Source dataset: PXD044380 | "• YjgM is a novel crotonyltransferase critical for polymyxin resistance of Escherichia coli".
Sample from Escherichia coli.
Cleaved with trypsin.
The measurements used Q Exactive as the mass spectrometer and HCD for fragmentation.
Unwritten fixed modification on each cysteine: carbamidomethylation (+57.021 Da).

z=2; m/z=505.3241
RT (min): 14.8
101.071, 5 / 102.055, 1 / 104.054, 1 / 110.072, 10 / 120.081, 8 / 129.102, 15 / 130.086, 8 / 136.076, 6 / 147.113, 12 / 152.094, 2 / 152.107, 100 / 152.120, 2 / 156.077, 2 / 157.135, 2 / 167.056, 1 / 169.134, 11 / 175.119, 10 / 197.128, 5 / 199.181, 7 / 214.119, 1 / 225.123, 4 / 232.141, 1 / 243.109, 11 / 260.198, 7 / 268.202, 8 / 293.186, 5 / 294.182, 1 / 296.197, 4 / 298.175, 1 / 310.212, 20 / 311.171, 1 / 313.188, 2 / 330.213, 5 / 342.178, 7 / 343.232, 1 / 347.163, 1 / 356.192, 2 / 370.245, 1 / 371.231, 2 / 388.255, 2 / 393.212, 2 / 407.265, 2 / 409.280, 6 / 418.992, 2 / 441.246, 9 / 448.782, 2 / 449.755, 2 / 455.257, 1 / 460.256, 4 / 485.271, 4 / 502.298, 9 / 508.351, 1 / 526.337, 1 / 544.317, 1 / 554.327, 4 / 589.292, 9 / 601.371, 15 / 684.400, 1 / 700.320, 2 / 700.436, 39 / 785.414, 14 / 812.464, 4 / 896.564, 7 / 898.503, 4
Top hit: LK[+68.0262]VVNQIK (90%)
Modifications: crotonylation on K2
Cleavages seen: 7 of 7
Protein: Elongation factor G (fusA, P0A6N0)
Location: 152-159
Species: Escherichia coli
Neutral mass: 1008.634 Da
Cleavage: one end was not made by the enzyme
Ion assignments: 101.071 (Q immonium), 129.102 (y1-H2O), 130.086 (y1-NH3), 147.113 (y1), 260.198 (y2), 293.186 (b2-NH3), 310.212 (b2), 313.188 (internal-VVN), 342.178 (internal-VNQ), 356.192 (internal-NQI), 370.245 (y3-H2O), 371.231 (y3-NH3), 388.255 (y3), 409.280 (b3), 441.246 (internal-VVNQ), 448.782 (y7 2+), 485.271 (y4-NH3), 502.298 (y4), 508.351 (b4), 601.371 (y5), 700.436 (y6), 896.564 (y7)